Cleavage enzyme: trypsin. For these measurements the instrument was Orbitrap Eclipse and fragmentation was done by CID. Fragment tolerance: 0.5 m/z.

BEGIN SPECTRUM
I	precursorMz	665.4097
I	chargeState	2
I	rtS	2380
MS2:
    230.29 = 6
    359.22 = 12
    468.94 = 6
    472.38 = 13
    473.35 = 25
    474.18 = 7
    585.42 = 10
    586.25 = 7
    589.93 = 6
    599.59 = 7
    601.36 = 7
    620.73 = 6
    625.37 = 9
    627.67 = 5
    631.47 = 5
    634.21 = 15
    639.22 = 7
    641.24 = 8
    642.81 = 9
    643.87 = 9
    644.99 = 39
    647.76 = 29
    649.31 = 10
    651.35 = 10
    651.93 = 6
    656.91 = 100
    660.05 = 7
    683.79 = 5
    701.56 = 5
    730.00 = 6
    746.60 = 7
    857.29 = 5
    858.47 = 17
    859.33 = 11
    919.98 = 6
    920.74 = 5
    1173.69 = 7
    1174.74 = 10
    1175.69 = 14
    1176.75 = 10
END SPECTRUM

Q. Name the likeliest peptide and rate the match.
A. (+229.16)-EILNSAPK(+229.16)
Assignment confidence: 0.95

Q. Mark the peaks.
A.
- 473.35: y2
- 631.47: y4
- 858.47: y6
- 359.22: b1
- 472.38: b2
- 585.42: b3
- 474.18: y2 isotope
- 859.33: y6 isotope

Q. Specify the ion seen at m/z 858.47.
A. Ion y6 is the peak at m/z 858.47: the last 6 residues (LNSAPK), charge 1+.

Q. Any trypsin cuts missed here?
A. No missed cleavages.

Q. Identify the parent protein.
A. Zinc finger protein 462 (Znf462, B1AWL2), residues 971 to 978.